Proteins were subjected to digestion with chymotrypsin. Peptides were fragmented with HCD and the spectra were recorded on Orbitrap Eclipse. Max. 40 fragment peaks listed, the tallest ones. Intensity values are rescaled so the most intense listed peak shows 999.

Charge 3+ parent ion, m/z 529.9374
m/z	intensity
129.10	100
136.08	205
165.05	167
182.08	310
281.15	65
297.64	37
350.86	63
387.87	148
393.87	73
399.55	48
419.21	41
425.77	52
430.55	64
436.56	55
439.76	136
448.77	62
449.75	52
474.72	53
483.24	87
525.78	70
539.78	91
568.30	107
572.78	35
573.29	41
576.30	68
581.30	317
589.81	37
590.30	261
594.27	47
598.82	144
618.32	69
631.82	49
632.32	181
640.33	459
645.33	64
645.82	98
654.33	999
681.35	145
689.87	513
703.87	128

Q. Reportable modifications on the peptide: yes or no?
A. No, there is none to report.

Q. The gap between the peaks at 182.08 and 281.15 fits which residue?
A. The gap comes to 99.07. The residue that fits is valine (V), residue mass 99.07.

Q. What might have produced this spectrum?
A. RGNHESRQITQVY
Confidence in the match: 0.99

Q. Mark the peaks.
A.
immonium Y	136.08
y1	182.08
y2	281.15
b5 2+	297.64
b7 2+	419.21
b8-NH3 2+	474.72
b8 2+	483.24
b9 2+	539.78
b10-H2O 2+	581.30
b10 2+	590.30
b5	594.27
b11-H2O 2+	645.33
b11-NH3 2+	645.82
b11 2+	654.33
b12 2+	703.87

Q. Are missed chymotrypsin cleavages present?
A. Count: 0.

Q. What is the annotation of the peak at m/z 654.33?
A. The ion observed at m/z 654.33 is b11 2+. It represents the first 11 residues (RGNHESRQITQ), charge 2+.

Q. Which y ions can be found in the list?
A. y1 and y2.